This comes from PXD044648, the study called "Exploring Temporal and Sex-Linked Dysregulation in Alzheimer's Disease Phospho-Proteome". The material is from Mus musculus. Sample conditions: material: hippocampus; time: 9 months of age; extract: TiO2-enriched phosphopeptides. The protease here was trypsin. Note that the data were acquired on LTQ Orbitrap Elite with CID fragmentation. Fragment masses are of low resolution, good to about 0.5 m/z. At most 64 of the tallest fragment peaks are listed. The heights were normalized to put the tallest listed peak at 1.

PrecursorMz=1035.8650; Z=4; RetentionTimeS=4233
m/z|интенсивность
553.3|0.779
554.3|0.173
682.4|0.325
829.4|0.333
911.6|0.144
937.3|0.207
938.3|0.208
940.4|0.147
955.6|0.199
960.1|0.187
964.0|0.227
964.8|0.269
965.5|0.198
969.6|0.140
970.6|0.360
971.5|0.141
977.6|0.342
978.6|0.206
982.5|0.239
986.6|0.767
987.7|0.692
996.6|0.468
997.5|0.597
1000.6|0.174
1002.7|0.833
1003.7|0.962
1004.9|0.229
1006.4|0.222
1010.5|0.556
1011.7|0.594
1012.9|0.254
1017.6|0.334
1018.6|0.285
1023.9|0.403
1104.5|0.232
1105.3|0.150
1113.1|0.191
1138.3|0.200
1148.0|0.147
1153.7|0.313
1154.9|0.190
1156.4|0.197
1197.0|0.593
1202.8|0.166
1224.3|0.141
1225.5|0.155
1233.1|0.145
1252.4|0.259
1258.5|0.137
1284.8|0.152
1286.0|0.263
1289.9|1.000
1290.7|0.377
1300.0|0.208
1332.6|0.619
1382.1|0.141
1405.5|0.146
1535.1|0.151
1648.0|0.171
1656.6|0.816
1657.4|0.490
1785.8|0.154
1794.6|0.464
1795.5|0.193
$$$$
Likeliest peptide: KEDS[Phospho]DEDEDEEDEDDSDEDEDDEEEDEFEPPIVK (confidence 35%) / KEDSDEDEDEEDEDDS[Phospho]DEDEDDEEEDEFEPPIVK (confidence 25%)
The doubt is over which residue is modified.
Ion assignments, assuming the first: {"553.3": "y5+", "554.3": "y5+ iso1", "682.4": "y6+", "829.4": "y7+", "938.3": "b15++", "940.4": "y8-H2O+", "1011.7": "precursor-H3PO4++++", "1202.8": "y10+", "1405.5": "b23++", "1656.6": "b27++", "1785.8": "b29-H2O++", "1794.6": "b29++"}